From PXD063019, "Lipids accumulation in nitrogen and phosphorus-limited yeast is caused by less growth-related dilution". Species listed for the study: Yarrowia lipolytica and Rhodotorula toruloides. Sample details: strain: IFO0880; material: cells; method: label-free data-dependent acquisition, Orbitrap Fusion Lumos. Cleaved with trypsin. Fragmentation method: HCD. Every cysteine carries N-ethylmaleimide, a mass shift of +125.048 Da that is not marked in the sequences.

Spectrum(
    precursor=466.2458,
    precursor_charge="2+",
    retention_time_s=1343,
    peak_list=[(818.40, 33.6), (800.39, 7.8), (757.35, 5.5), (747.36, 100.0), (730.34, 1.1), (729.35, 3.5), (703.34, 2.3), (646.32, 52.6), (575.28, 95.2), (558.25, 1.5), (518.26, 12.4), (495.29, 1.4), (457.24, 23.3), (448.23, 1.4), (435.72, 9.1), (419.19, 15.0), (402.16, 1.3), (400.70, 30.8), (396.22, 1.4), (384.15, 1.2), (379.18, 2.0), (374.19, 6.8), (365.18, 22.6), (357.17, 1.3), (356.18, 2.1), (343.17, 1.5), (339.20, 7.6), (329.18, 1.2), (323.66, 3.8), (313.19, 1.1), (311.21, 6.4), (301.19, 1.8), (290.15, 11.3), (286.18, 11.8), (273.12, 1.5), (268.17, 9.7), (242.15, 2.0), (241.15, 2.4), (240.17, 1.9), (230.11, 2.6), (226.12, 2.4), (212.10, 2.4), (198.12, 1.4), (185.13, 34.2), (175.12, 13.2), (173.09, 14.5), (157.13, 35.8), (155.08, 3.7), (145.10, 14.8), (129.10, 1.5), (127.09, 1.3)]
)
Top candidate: LATAGVEDR 99%
PTMs: none
Molecular formula: C38H66N12O15
Theoretical neutral mass: 930.4771 Da
Error: -0.0 ppm
Cleavages seen: 8 of 8
Neutral mass: 930.477 Da
Fragment assignments:
175.12	y1 +R
290.15	y2 +D
419.19	y3 +E
518.26	y4 +V
575.28	y5 +G
646.32	y6 +A
323.66	y6(2+)
747.36	y7 +T
374.19	y7(2+)
818.40	y8 +A
185.13	b2 +LA
286.18	b3 +T
273.12	y2-17
402.16	y3-17
558.25	y5-17
729.35	y7-18
730.34	y7-17
365.18	y7-18(2+)
800.39	y8-18
400.70	y8-18(2+)
268.17	b3-18
339.20	b4-18
396.22	b5-18
495.29	b6-18
157.13	a2
457.24	prec-18(2+)
145.10	internal AT-28
155.08	internal AT-18
173.09	internal AT
212.10	internal TAG-18
230.11	internal TAG
329.18	internal TAGV